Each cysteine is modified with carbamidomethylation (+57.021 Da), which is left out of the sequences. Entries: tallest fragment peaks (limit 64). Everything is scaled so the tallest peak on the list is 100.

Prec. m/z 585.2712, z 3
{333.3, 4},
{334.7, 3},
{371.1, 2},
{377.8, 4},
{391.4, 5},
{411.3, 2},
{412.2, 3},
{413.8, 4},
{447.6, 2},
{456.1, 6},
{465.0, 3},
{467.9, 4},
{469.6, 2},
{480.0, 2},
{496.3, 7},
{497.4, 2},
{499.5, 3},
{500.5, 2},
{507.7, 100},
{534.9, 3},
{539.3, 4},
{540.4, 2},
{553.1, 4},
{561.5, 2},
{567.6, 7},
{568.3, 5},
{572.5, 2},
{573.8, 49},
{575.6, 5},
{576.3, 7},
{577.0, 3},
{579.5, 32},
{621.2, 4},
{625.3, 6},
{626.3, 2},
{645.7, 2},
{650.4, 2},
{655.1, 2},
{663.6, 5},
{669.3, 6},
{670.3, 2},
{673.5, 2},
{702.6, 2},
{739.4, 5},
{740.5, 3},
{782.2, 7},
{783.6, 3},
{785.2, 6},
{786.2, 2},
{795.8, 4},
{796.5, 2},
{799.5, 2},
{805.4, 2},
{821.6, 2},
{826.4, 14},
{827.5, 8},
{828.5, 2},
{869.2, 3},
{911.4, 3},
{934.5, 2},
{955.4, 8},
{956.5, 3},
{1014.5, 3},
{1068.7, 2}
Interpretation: QGNEKEIESNEYWK (secure)
Elemental formula: C76H112N20O28
Precursor error: -2.1 ppm
Share of listed intensity explained: 55%
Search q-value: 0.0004
Observed mass: 1752.792 Da
Order not shown by the fragments: Q1-E4, K5-E6, W13-K14
Ion assignments: 333.3 is y(2), 412.2 is b(4)-NH3, 465.0 is b(8)++, 496.3 is y(3), 497.4 is y(3) M+1, 507.7 is b(9)++, 534.9 is y(8)++, 539.3 is b(5)-H2O, 540.4 is b(5)-H2O M+1, 579.5 is parent-H2O+++, 625.3 is y(4), 626.3 is y(4) M+1, 663.6 is y(10)++, 669.3 is b(6)-NH3, 670.3 is b(6)-NH3 M+1, 739.4 is y(5), 740.5 is y(5) M+1, 799.5 is b(7), 826.4 is y(6), 827.5 is y(6) M+1, 955.4 is y(7), 956.5 is y(7) M+1, 1068.7 is y(8)

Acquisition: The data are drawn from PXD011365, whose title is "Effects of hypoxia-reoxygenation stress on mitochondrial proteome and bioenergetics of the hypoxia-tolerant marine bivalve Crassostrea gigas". The analysed material came from Magallana gigas. Experimental condition: material: gill mitochondria; extract: phosphoprotein-enriched mitochondrial proteins. Protein cleavage by trypsin. The fragment scans are low resolution (about ±0.5 m/z).